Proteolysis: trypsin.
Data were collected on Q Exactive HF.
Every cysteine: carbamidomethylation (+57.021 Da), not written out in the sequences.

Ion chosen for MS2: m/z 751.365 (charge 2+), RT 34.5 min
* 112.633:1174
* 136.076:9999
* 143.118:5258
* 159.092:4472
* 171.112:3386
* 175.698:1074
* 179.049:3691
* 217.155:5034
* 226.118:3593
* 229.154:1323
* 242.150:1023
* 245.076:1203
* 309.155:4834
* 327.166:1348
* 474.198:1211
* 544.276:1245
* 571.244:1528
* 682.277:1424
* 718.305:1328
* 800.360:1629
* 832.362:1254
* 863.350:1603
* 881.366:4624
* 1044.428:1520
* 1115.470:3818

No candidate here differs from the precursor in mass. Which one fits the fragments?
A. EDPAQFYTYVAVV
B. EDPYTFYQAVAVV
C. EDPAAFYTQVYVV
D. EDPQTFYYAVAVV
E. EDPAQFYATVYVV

Choose D, EDPQTFYYAVAVV.

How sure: near certain, 99%
Marked peaks: 136.076 [imm Y] | 143.118 [internal AV-CO] | 171.112 [internal AV] | 217.155 [y2] | 226.118 [internal PQ] | 242.150 [internal AVA] | 245.076 [b2] | 309.155 [internal PQT-H2O] | 327.166 [internal PQT] | 474.198 [internal FYY] | 571.244 [b5] | 718.305 [b6] | 800.360 [internal PQTFYY] | 863.350 [b7-H2O] | 881.366 [b7] | 1044.428 [b8] | 1115.470 [b9]